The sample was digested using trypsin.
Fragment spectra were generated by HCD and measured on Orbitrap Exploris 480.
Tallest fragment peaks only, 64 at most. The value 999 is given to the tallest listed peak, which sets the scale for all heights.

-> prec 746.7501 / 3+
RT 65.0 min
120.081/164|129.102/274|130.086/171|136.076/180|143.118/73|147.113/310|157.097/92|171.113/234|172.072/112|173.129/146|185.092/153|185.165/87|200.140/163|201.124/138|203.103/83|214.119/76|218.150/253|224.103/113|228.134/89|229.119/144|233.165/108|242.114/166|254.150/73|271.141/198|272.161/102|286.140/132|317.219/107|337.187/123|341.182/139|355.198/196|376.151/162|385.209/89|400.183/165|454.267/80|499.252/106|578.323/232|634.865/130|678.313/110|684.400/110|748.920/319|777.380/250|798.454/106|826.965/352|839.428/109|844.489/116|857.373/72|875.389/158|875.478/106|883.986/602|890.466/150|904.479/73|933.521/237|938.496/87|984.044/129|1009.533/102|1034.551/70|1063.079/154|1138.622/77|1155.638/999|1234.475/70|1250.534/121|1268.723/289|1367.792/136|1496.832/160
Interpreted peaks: 1155.638 is y10, 883.986 is y16^2+, 826.965 is y15^2+, 748.920 is y13^2+, 147.113 is y1, 1268.723 is y11, 129.102 is y1-18, 218.150 is y2, 933.521 is y17^2+, 171.113 is b2, 578.323 is y10^2+, 271.141 is internal-VNG, 355.198 is b4-18, 130.086 is y1-17, 400.183 is internal-NGVE, 200.140 is y2-18, 1496.832 is y13, 1063.079 is y20^2+, 185.092 is internal-TT-18, 229.119 is internal-VE, 201.124 is y2-17, 1367.792 is y12, 286.140 is internal-GVE, 634.865 is y11^2+, 984.044 is y18^2+, 844.489 is y7, 172.072 is internal-NG, 684.400 is y12^2+, 317.219 is y3, 875.478 is y16-17^2+, 798.454 is y14^2+, 272.161 is b3, 157.097 is internal-GV, 385.209 is internal-GVEV, 203.103 is internal-TT, 454.267 is b5-18, 214.119 is internal-VN, 254.150 is b3-18, 143.118 is a2
Leading candidate: IGTTVNGVEVLPVDRLEEVAK
How sure: confident, 99%
Mods: none
Molecular formula: C98H168N26O33
Precursor mass error: +0.8 ppm
Explained intensity: 71%
Bonds covered: 15 of 20
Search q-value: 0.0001
Neutral mass: 2237.228 Da
Order not fixed by the main ion series: P12-D14, R15-E18
Likely co-fragmented peptide: YDSTHGTLPYDVIVEDGVMK/3 at m/z 747.02, with 678.313 is y6, 777.380 is y7, 875.389 is b8, 890.466 is y8, 1250.534 is b11